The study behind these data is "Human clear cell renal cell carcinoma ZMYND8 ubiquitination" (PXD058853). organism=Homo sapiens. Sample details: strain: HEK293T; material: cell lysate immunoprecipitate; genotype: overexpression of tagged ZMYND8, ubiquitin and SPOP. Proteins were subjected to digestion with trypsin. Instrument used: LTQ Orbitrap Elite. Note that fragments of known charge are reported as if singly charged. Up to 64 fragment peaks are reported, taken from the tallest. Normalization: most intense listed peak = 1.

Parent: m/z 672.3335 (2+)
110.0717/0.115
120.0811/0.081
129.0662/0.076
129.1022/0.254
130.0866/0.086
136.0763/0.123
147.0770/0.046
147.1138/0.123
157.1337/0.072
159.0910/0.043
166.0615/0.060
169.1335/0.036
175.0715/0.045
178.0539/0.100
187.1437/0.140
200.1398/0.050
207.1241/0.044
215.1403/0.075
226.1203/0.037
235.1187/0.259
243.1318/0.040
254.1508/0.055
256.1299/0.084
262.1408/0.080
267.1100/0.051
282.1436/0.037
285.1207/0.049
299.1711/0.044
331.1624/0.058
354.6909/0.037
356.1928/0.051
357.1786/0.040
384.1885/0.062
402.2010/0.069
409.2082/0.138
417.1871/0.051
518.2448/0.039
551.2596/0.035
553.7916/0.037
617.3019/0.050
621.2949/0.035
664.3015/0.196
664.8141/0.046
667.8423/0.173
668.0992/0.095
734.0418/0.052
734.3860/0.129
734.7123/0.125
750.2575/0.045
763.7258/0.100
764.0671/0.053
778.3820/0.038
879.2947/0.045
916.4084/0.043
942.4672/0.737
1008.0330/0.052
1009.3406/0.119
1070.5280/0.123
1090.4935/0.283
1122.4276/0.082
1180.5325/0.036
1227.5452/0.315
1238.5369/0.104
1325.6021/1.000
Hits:
  SSVGAPVEVTHNF	99%
Mods: none
Elemental formula: C59H90N16O20
Mass error: +0.5 ppm
Explained intensity: 23%
From protein: Regulator of nonsense transcripts 1 (UPF1, Q92900)
Residues: 408-420
Protein's organism: Homo sapiens
Measured neutral mass: 1342.652 Da
Specificity: one end was not made by the enzyme
Peaks accounted for: {"110.07": "imm H", "120.08": "imm F", "147.08": "a2", "175.07": "b2", "226.12": "int(GAP)", "256.13": "b3-H2O", "331.16": "b4", "384.19": "b5-H2O", "402.20": "b5", "417.19": "y3", "518.24": "y4", "617.30": "y5", "942.47": "y8", "1070.53": "y10"}